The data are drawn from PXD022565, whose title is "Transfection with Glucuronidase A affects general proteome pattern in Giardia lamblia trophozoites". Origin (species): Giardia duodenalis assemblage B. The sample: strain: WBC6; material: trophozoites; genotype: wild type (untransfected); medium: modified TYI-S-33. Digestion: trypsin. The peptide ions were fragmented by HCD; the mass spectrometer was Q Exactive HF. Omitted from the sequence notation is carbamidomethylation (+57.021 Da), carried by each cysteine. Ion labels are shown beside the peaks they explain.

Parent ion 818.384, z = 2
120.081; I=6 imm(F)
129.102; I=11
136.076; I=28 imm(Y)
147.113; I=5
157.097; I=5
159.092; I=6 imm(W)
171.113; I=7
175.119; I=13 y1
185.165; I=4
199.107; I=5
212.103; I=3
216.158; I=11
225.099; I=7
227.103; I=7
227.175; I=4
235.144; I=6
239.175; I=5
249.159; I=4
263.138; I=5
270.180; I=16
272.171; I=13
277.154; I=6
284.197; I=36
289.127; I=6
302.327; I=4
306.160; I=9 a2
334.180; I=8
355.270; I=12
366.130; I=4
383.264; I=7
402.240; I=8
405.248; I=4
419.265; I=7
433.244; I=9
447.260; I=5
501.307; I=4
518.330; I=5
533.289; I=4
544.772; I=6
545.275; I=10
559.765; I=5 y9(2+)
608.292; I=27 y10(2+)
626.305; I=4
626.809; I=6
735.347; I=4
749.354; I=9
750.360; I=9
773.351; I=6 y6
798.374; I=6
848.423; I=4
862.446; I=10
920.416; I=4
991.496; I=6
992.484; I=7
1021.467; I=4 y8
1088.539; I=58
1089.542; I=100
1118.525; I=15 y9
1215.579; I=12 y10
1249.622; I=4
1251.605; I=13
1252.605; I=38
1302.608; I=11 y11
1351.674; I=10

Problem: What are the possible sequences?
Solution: WFSPPTFGNYTYR
Match confidence: high, 99%
Probable second peptide in the scan: LGIVYPEISEMQVR, charge 2, m/z 817.43; its peaks: b2 171.113, b3 284.197, b4 383.264, y4 533.289, y6 749.354, y7 862.446, y9 1088.539, y10 1251.605